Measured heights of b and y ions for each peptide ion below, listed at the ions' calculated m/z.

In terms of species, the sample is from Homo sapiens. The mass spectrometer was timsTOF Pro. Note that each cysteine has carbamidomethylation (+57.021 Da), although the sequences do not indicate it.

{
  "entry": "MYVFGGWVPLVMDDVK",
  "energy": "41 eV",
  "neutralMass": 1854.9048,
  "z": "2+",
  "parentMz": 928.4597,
  "peak_list": [[1561.808,37,"y14"],[1462.740,75,"y13"],[1315.672,20,"y12"],[1258.650,35,"y11"],[1201.629,16,"y10"],[1150.575,8,"b10"],[1037.491,14,"b9"],[1015.549,45,"y9"],[940.439,28,"b8"],[916.481,100,"y8"],[841.370,51,"b7"],[706.344,40,"y6"],[655.291,37,"b6"],[607.276,22,"y5"],[598.269,27,"b5"],[541.248,26,"b4"],[476.235,52,"y4"],[394.180,80,"b3"],[295.111,49,"b2"]]
}

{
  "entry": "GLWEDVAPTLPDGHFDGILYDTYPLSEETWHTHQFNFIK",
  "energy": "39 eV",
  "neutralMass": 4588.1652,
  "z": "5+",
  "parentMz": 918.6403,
  "peak_list": [[1089.026,31,"y17(2+)"],[1034.542,20,"y8"],[1007.495,47,"y16(2+)"],[902.426,27,"y14(2+)"],[875.907,48,"b16(2+)"],[858.910,9,"y13(2+)"],[796.435,13,"y6"],[771.367,33,"b7"],[744.859,34,"b14(2+)"],[700.330,37,"b6"],[668.377,22,"y5"],[601.262,34,"b5"],[521.308,25,"y4"],[357.192,100,"b3"],[260.197,47,"y2"]]
}

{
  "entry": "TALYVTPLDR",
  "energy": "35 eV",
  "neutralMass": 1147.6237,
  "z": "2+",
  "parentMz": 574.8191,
  "peak_list": [[1047.583,67,"y9"],[976.546,44,"y8"],[863.462,81,"y7"],[700.399,100,"y6"],[601.330,47,"y5"],[500.283,66,"y4"],[449.239,53,"b4"],[403.230,47,"y3"]]
}

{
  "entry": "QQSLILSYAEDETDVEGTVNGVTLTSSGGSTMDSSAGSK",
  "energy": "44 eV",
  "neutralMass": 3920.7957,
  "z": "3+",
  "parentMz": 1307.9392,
  "peak_list": [[1273.082,53,"y27(2+)"],[1171.490,48,"y13"],[1165.045,77,"y25(2+)"],[1115.511,48,"y24(2+)"],[1050.989,82,"y23(2+)"],[970.415,56,"y10"],[883.383,45,"y9"],[782.335,41,"y8"],[770.441,74,"b7"],[683.409,61,"b6"],[651.294,71,"y7"],[570.325,100,"b5"],[536.267,53,"y6"],[291.166,66,"y3"]]
}

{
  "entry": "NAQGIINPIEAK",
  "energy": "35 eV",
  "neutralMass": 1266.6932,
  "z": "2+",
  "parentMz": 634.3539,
  "peak_list": [[1082.620,45,"y10"],[1050.558,78,"b10"],[954.562,100,"y9"],[671.372,63,"y6"],[557.329,74,"y5"],[371.167,95,"b4"],[347.193,73,"y3"]]
}

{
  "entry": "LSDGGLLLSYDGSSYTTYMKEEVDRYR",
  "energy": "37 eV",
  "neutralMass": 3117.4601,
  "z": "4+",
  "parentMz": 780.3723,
  "peak_list": [[1132.002,66,"y18(2+)"],[1094.559,40,"y8"],[1050.471,57,"y17(2+)"],[1019.541,41,"b10"],[992.957,100,"y16(2+)"],[920.930,75,"y14(2+)"],[745.359,44,"y11(2+)"],[708.379,18,"y5"],[656.361,32,"b7"],[543.277,65,"b6"]]
}

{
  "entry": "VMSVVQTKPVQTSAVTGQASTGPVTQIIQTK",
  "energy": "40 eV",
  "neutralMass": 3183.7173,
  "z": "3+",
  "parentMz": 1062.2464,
  "peak_list": [[1272.716,41,"y12"],[1228.147,44,"b25(2+)"],[1177.623,83,"b24(2+)"],[1084.636,46,"y10"],[1051.052,39,"b21(2+)"],[1027.615,17,"y9"],[957.012,70,"b19(2+)"],[921.493,100,"b18(2+)"],[873.486,66,"b8"],[831.493,26,"y7"],[828.953,55,"b16(2+)"],[778.429,63,"b15(2+)"],[745.391,40,"b7"],[602.387,41,"y5"],[489.303,48,"y4"],[437.247,7,"b8(2+)"],[376.219,52,"y3"]]
}

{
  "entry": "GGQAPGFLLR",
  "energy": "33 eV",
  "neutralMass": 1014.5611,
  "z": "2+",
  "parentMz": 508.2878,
  "peak_list": [[773.467,52,"y7"],[702.430,100,"y6"],[605.377,28,"y5"],[548.355,24,"y4"],[401.287,27,"y3"],[243.109,50,"b3"]]
}

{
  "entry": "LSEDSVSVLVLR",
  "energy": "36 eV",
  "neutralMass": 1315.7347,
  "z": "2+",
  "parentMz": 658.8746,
  "peak_list": [[1203.658,66,"y11"],[1116.626,77,"y10"],[987.583,53,"y9"],[872.556,40,"y8"],[817.394,44,"b8"],[785.524,67,"y7"],[686.456,64,"y6"],[599.424,43,"y5"],[532.225,100,"b5"],[500.355,74,"y4"],[387.271,33,"y3"],[330.166,61,"b3"]]
}